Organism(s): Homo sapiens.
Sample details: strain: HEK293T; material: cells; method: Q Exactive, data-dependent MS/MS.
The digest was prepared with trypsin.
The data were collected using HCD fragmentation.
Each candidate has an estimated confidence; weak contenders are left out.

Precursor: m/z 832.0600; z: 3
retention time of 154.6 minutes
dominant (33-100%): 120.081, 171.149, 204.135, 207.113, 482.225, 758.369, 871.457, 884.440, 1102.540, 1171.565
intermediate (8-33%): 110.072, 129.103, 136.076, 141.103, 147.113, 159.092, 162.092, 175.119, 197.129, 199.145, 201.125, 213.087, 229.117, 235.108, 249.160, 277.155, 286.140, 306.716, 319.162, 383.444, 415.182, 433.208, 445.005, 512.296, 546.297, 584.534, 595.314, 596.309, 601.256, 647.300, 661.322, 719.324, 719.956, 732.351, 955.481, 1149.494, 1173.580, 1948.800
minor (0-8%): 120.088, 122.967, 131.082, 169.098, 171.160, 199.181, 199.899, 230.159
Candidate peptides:
1) FSPDGNRFATASADGQIYIYDGK at M+1, probability 0.85
Modifications: none
Monoisotopic mass: 2492.1608 Da
Share of listed intensity explained: 53%
Source protein: WD repeat-containing protein 1 (WDR1, O75083)
Species: Homo sapiens
Measured neutral mass: 2493.158 Da (M+1 peak)
Fragment annotation: 147.113 y1; 204.135 y2; 319.162 y3; 482.225 y4; 595.314 y5; 758.369 y6; 871.457 y7; 1171.565 y10; 235.108 b2; 719.324 b14 2+; 129.103 y1-H2O; 207.113 a2; 213.087 int PD; 249.160 int IY-CO; 277.155 int IY; 120.081 imm. F; 136.076 imm. Y